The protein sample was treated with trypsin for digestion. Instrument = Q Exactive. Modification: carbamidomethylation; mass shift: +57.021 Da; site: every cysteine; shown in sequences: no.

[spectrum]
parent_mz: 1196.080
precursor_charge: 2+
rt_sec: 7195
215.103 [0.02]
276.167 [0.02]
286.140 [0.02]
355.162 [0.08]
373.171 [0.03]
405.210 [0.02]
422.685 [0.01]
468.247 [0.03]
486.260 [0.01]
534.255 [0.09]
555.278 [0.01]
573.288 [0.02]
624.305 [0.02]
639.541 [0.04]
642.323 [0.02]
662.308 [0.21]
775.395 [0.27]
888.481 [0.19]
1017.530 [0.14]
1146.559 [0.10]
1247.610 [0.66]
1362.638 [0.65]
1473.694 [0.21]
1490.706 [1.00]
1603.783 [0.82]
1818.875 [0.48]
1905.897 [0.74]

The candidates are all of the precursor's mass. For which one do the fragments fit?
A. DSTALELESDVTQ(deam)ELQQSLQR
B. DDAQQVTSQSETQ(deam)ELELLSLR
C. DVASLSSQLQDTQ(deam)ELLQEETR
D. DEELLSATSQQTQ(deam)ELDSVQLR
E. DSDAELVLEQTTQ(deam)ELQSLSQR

Option C. Matching the b and y ions to the spectrum gives 0 for A, 0 for B, 20 for C, 0 for D and 0 for E.

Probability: 99%
Matched peaks:
  276.167 y2
  405.210 y3
  534.255 y4
  662.308 y5
  775.395 y6
  888.481 y7
  1017.530 y8
  1146.559 y9
  1247.610 y10
  624.305 y10 2+
  1362.638 y11
  1490.706 y12
  1603.783 y13
  1818.875 y15
  1905.897 y16
  215.103 b2
  286.140 b3
  373.171 b4
  486.260 b5
  573.288 b6
  355.162 b4-H2O
  468.247 b5-H2O
  555.278 b6-H2O